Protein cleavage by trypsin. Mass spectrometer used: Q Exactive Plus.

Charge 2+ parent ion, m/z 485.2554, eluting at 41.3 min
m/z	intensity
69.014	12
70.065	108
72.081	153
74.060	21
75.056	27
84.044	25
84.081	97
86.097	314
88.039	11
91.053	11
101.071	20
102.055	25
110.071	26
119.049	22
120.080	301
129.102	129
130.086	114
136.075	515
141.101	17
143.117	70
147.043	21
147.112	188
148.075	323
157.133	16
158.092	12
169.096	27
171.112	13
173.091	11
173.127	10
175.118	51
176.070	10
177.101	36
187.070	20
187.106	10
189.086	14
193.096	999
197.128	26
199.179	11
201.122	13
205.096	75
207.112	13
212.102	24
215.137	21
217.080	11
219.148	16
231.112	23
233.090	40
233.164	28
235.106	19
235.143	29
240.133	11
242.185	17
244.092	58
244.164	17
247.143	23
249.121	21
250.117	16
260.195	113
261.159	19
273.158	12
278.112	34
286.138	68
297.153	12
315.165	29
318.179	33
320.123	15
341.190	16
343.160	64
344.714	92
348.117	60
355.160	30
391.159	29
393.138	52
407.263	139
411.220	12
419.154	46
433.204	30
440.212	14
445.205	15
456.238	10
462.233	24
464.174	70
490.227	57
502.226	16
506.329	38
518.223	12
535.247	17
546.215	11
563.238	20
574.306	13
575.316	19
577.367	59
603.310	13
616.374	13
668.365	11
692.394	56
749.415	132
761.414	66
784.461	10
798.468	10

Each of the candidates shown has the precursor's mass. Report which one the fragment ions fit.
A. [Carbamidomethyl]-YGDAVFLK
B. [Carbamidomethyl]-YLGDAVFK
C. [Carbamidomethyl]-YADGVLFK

Option A.

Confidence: good
Matched peaks:
- y1, 147.112
- y2, 260.195
- y3, 407.263
- y4, 506.329
- y5, 577.367
- y6, 692.394
- y7, 749.415
- b2, 278.112
- b3, 393.138
- b4, 464.174
- b5, 563.238
- y1-H2O, 129.102
- y1-NH3, 130.086
- y2-H2O, 242.185
- a1, 193.096
- a2, 250.117
- a5, 535.247
- int AV-CO, 143.117
- int AV, 171.112
- int DA, 187.070
- int VF-CO, 219.148
- int FL-CO, 233.164
- int GDA, 244.092
- int VF, 247.143
- int FL, 261.159
- int DAV, 286.138
- int AVF, 318.179
- int GDAV, 343.160
- int DAVF, 433.204
- immonium V, 72.081
- immonium K-NH3, 84.081
- immonium L/I, 86.097
- immonium D, 88.039
- immonium F, 120.080
- immonium Y, 136.075